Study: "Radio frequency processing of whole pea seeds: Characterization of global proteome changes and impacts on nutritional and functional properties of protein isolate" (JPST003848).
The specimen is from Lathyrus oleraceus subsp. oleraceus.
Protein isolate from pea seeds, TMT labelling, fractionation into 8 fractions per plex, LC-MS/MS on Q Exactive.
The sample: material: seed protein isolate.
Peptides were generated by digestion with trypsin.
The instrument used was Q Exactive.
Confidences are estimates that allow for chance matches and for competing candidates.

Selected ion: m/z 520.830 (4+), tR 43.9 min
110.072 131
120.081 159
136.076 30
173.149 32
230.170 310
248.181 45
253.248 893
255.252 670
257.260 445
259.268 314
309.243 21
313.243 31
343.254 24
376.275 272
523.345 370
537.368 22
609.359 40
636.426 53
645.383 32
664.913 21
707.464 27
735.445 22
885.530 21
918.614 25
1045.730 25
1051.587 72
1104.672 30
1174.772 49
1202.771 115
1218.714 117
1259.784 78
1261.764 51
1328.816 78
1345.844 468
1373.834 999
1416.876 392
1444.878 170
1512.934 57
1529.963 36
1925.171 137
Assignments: {"y1 +K[TMT6plex]": 376.275, "y2 +F": 523.345, "y3 +L": 636.426, "y4 +A": 707.464, "b3^2 +[TMT6plex]-K[TMT6plex]K[TMT6plex]E": 537.368, "b4 +E": 1202.771, "b5 +G": 1259.784, "b6 +N": 1373.834, "b7 +A": 1444.878, "a3": 1045.730, "a4": 1174.772, "a6": 1345.844, "a7": 1416.876, "Imm-F": 120.081, "intact tag": 230.170}
Shortlist:
1) [TMT6plex]-K[TMT6plex]K[TMT6plex]EEGNALFK[TMT6plex] (99%)
Modifications: a TMT 6/10/11-plex tag on the N-terminus, a TMT 6/10/11-plex tag on K1, a TMT 6/10/11-plex tag on K2 and a TMT 6/10/11-plex tag on K10
Chemical formula: C84[13C]16H166N18[15N]4O24
Cleavages seen: 7 of 9
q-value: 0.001